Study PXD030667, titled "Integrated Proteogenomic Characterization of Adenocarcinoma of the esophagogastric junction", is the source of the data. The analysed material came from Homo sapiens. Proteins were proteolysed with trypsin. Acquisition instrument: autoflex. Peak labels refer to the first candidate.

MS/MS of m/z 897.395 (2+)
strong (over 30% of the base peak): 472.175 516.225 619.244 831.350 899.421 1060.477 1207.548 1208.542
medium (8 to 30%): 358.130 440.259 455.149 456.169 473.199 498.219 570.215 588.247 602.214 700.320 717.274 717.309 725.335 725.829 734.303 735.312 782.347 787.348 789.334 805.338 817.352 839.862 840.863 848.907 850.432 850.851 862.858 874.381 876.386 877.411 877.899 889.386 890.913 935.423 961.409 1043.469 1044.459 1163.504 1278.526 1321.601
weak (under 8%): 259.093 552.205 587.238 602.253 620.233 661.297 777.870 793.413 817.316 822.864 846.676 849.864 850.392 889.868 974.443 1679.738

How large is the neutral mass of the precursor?
1792.775 Da, where the mass equals 2 times (m/z − 1.00728).

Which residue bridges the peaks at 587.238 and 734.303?
Gap 147.065: phenylalanine (F), residue mass 147.068.

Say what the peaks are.
y4 473.199, y5 587.238, y6 734.303, b4 516.225, b6 700.320, b7 787.348, b8 874.381, b9 961.409, b10 1060.477, b11 1207.548, b12 1321.601, b12++ 661.297, b13++ 725.335, b14++ 782.347, b15++ 839.862, y4-NH3 456.169, y5-NH3 570.215, y6-NH3 717.274, y11-H2O 1163.504, b4-H2O 498.219, b10-NH3 1043.469, b15-NH3++ 831.350, int EE 259.093, int NQND 472.175, b11 iso1 1208.542

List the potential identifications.
KEEEPSSSSVFNQNDP
Confidence: confident, 99%
Alternative assignments: none found

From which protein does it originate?
Amine oxidase [copper-containing] 3 (AOC3, Q16853), residues 638 to 653.

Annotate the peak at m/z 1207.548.
Identity of m/z 1207.548: b11 - the first 11 residues (KEEEPSSSSVF), charge 1+.

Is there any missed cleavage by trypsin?
1 skipped, after K1.

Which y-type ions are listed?
y4, y5 and y6.